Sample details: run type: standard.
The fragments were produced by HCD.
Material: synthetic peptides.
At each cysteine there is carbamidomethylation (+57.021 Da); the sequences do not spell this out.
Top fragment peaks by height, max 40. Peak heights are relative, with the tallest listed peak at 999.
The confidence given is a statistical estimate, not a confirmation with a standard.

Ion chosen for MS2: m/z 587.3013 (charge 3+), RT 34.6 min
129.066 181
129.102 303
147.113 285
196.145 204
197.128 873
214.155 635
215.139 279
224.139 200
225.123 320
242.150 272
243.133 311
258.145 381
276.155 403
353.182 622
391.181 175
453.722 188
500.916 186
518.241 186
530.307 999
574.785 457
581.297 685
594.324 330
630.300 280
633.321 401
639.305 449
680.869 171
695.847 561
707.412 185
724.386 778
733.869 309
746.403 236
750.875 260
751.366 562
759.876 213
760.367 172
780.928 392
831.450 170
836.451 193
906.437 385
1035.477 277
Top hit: QIQLELECINKDEK - firm
Modified residues: only the fixed ones | Formula: C74H126N20O27S | Calculated mass: 1758.8822 Da | Matched intensity: 71% | Backbone bonds with an ion: 11 of 13 | Order not shown by the fragments: Q1-I2, N10-K11
What each peak is:
* 147.113 = y1
* 276.155 = y2
* 391.181 = y3
* 633.321 = y5
* 746.403 = y6
* 906.437 = y7
* 453.722 = y7(2+)
* 1035.477 = y8
* 518.241 = y8(2+)
* 574.785 = y9(2+)
* 639.305 = y10(2+)
* 695.847 = y11(2+)
* 759.876 = y12(2+)
* 242.150 = b2
* 129.102 = y1-H2O
* 258.145 = y2-H2O
* 630.300 = y10-H2O(2+)
* 750.875 = y12-H2O(2+)
* 751.366 = y12-NH3(2+)
* 224.139 = b2-H2O
* 225.123 = b2-NH3
* 353.182 = b3-NH3
* 594.324 = b5-H2O
* 707.412 = b6-H2O
* 836.451 = b7-H2O
* 733.869 = b12-H2O(2+)
* 214.155 = a2
* 581.297 = prec-H2O(3+)
* 215.139 = int(LE-CO)
* 243.133 = int(LE)